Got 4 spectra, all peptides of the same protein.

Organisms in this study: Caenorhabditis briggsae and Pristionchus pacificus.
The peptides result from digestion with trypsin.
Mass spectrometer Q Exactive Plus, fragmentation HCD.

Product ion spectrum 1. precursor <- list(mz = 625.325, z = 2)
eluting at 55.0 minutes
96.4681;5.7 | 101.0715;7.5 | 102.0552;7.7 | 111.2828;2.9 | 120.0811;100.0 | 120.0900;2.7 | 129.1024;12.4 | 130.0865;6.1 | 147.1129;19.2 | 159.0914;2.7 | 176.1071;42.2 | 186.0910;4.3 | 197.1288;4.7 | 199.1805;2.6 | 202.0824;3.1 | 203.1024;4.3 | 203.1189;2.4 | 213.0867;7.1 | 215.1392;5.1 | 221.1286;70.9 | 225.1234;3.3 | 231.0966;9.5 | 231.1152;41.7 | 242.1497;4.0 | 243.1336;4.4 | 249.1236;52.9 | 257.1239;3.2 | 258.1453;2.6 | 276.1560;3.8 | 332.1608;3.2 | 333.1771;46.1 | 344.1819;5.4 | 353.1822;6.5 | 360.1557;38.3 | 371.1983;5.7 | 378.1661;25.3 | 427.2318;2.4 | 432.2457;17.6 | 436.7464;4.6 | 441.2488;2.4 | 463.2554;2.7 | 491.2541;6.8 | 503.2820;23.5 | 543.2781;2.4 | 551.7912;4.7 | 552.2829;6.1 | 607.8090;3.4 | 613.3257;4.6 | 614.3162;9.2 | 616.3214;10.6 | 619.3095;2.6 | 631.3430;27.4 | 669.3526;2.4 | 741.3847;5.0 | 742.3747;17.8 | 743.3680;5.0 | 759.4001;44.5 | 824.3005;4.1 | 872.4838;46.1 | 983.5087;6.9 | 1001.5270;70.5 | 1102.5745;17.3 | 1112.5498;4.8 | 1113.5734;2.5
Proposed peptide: FTELQQAVGEK [very strong, 99%]
Peak annotations: 101.0715 = immonium Q; 102.0552 = immonium E; 120.0811 = immonium F; 129.1024 = y1-18; 130.0865 = y1-17; 147.1129 = y1; 203.1024 = int. TE-28; 213.0867 = int. TE-18; 215.1392 = int. EL-28; 221.1286 = a2; 225.1234 = int. EL-18; 231.0966 = int. TE; 231.1152 = b2-18; 242.1497 = int. LQ; 243.1336 = int. EL; 249.1236 = b2; 257.1239 = int. QQ; 258.1453 = y2-18; 276.1560 = y2; 333.1771 = y3; 344.1819 = int. TEL; 360.1557 = b3-18; 371.1983 = y7-18(2+); 378.1661 = b3; 427.2318 = int. QQAV; 432.2457 = y4; 436.7464 = y8(2+); 441.2488 = int. LQQA; 463.2554 = a4; 491.2541 = b4; 503.2820 = y5; 543.2781 = y10-17(2+); 551.7912 = y10(2+); 613.3257 = y6-18; 614.3162 = y6-17; 616.3214 = p-18(2+); 619.3095 = b5; 631.3430 = y6; 741.3847 = y7-18; 742.3747 = y7-17; 759.4001 = y7; 872.4838 = y8; 983.5087 = y9-18; 1001.5270 = y9; 1102.5745 = y10

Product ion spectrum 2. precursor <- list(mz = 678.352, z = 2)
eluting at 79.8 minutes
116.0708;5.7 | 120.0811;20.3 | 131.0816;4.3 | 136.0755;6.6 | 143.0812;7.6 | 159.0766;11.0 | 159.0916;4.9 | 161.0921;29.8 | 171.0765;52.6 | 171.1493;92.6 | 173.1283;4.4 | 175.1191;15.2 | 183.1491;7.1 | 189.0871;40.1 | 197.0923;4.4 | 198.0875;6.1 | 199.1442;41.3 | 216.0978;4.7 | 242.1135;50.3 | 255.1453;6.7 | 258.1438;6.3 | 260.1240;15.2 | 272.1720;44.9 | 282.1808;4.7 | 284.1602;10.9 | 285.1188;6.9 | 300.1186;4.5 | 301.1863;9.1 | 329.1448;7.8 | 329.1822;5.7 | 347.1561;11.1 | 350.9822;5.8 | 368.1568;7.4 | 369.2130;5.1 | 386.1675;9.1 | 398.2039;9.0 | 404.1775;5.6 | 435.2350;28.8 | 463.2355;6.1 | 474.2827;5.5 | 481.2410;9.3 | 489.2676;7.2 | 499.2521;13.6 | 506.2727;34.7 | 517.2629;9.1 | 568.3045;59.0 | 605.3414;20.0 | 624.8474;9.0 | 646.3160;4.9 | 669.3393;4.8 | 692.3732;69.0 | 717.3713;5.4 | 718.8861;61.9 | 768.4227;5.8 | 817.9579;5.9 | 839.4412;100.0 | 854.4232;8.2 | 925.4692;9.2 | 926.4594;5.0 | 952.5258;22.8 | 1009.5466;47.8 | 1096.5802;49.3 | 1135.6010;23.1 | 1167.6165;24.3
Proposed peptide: TSASGLFSVAYPR [very strong, 99%]
Peak annotations: 120.0811 = immonium F; 131.0816 = int. SA-28; 136.0755 = immonium Y; 159.0766 = int. SA; 161.0921 = a2; 171.0765 = b2-18; 175.1191 = y1; 189.0871 = b2; 198.0875 = int. ASG-18; 216.0978 = int. ASG; 242.1135 = b3-18; 255.1453 = y2-17; 258.1438 = int. SGL; 260.1240 = b3; 272.1720 = y2; 329.1448 = b4-18; 329.1822 = int. ASGL; 347.1561 = b4; 386.1675 = b5-18; 404.1775 = b5; 435.2350 = y3; 489.2676 = a6; 499.2521 = b6-18; 506.2727 = y4; 517.2629 = b6; 605.3414 = y5; 646.3160 = b7-18; 692.3732 = y6; 839.4412 = y7; 952.5258 = y8; 1009.5466 = y9; 1096.5802 = y10; 1167.6165 = y11

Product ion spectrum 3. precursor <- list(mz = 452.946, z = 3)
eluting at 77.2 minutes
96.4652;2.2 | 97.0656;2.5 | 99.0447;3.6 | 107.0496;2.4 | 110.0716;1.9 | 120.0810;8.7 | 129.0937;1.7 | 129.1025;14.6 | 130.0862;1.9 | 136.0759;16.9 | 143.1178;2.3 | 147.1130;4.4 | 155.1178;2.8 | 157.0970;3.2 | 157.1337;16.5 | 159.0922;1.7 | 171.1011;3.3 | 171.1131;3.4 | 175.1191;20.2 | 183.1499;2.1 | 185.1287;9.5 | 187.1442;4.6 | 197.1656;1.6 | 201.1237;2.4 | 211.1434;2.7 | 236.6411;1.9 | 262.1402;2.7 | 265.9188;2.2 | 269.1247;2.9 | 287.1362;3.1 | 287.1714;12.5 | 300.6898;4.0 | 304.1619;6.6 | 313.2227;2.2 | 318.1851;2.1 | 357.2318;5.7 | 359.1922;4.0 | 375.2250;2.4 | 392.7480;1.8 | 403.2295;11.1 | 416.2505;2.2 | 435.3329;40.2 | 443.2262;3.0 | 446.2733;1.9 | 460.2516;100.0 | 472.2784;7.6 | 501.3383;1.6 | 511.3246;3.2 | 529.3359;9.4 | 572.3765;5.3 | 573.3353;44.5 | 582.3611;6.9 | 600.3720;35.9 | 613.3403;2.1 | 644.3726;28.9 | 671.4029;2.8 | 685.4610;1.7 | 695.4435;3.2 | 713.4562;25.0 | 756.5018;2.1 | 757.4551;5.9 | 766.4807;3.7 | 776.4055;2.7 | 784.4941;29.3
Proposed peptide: KLSSIALALGVER [very strong, 99%]
Peak annotations: 129.1025 = int. GV-28; 143.1178 = int. LG-28; 157.0970 = int. GV; 157.1337 = int. IA-28; 171.1131 = int. LG; 175.1191 = y1; 185.1287 = int. IA; 201.1237 = int. LS; 287.1362 = y2-17; 287.1714 = y5(2+); 300.6898 = b6(2+); 304.1619 = y2; 357.2318 = b7(2+); 359.1922 = int. SSIA; 392.7480 = b8(2+); 403.2295 = y3; 416.2505 = b4; 443.2262 = y4-17; 460.2516 = y4; 501.3383 = a5; 511.3246 = b5-18; 529.3359 = b5; 572.3765 = a6; 573.3353 = y5; 582.3611 = b6-18; 600.3720 = b6; 644.3726 = y6; 685.4610 = a7; 695.4435 = b7-18; 713.4562 = b7; 756.5018 = a8; 757.4551 = y7; 766.4807 = b8-18; 784.4941 = b8

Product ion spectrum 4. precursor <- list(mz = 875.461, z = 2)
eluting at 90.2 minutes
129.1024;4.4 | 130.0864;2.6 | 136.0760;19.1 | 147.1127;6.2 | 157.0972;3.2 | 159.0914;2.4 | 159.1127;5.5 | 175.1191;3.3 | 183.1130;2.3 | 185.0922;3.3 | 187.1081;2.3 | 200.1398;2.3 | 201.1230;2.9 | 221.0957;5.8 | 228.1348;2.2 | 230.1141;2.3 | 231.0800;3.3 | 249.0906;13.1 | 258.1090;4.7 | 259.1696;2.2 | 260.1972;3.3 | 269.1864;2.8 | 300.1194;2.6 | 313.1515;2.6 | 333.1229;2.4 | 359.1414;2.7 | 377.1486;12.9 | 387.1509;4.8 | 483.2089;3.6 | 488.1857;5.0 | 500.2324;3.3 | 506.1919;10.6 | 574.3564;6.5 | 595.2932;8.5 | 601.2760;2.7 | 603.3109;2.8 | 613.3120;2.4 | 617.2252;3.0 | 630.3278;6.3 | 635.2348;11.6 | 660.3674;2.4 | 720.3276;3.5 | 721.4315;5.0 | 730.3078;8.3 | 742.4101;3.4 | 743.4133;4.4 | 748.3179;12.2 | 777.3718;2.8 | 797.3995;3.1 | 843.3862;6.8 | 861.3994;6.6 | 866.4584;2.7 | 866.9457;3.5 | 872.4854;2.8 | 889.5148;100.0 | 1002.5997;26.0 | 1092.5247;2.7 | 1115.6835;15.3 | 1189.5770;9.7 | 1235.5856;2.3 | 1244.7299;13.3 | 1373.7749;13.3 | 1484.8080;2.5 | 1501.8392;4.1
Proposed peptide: M[Oxidation]TQEELLPAFSNLLK [very strong, 99%]
Peak annotations: 129.1024 = y1-18; 130.0864 = y1-17; 147.1127 = y1; 185.0922 = b2-64; 200.1398 = int. NL-28; 221.0957 = a2; 228.1348 = int. NL; 230.1141 = int. TQ; 231.0800 = b2-18; 249.0906 = b2; 258.1090 = int. QE; 260.1972 = y2; 313.1515 = b3-64; 359.1414 = b3-18; 377.1486 = b3; 387.1509 = int. QEE; 488.1857 = b4-18; 500.2324 = int. QEEL; 506.1919 = b4; 574.3564 = y5; 617.2252 = b5-18; 630.3278 = int. PAFSNL; 635.2348 = b5; 720.3276 = a6; 721.4315 = y6; 730.3078 = b6-18; 742.4101 = y13-18(2+); 748.3179 = b6; 797.3995 = b7-64; 843.3862 = b7-18; 861.3994 = b7; 866.4584 = p-18(2+); 866.9457 = p-17(2+); 872.4854 = y8-17; 889.5148 = y8; 1002.5997 = y9; 1115.6835 = y10; 1244.7299 = y11; 1373.7749 = y12; 1484.8080 = y13-17; 1501.8392 = y13

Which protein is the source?
Protein phosphatase PP2A regulatory subunit A (WBGene00107004, A0A2A6B4H6, Pristionchus pacificus).

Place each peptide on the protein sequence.
KLSSIALALGVER (38-50), TSASGLFSVAYPR (149-161), FTELQQAVGEK (271-281), MTQEELLPAFSNLLK (282-296).

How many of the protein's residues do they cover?
9% coverage, from 52 of 592 residues.